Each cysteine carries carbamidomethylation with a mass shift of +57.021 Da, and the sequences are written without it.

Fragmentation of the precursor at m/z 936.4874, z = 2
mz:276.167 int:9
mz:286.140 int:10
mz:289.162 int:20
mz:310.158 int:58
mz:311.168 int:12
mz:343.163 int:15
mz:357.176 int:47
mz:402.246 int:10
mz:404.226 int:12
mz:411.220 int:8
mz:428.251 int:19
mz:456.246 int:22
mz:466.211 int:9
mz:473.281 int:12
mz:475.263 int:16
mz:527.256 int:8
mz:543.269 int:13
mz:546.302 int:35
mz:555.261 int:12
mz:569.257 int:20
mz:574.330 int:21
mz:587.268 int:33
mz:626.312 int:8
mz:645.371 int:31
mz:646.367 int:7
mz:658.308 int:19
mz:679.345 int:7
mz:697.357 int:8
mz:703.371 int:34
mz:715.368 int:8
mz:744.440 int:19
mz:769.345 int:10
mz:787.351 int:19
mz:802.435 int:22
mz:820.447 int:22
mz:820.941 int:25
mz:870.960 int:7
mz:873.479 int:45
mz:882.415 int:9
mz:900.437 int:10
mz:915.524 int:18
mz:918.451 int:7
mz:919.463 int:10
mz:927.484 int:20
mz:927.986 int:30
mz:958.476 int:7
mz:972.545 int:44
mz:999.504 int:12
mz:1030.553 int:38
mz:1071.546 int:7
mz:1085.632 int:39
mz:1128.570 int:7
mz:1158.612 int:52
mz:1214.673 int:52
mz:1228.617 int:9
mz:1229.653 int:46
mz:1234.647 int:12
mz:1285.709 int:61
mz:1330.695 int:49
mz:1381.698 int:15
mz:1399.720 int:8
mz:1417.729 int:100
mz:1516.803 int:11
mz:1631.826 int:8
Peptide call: MTK[Biotin]AELVEVVAAQTR
Est. probability: 90%
Modified residues: biotinylation on K3
Calculated monoisotopic mass: 1870.9645 Da
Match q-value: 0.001
Protein match: HU family DNA-binding protein (BHS09_07080, A0A4Y6BKB6)
Location: 1-15
Taxon: Myxococcus xanthus
Ion assignments: 276.167 (y2); 404.226 (y3); 475.263 (y4); 546.302 (y5); 555.261 (internal K[Biotin]AE); 569.257 (b3-H2O); 587.268 (b3); 645.371 (y6); 658.308 (b4); 744.440 (y7); 769.345 (b5-H2O); 787.351 (b5); 820.447 (y13^2); 870.960 (y14^2); 873.479 (y8); 882.415 (b6-H2O); 900.437 (b6); 927.484 (precursor-H2O^2); 927.986 (precursor-NH3^2); 972.545 (y9); 999.504 (b7); 1085.632 (y10); 1214.673 (y11); 1285.709 (y12)

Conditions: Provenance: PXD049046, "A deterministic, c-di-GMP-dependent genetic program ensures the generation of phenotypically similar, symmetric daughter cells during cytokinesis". Derived from Myxococcus xanthus. Conditions of this sample: material: cells; treatment: biotin 100 µM and cephalexin 35 µg/ml; time: 4 h; medium: 1% CTT liquid medium; extract: streptavidin enrichment of biotinylated proteins, on-bead tryptic digest. The protease used was trypsin. Instrument: Orbitrap Exploris 480 (fragmentation by HCD).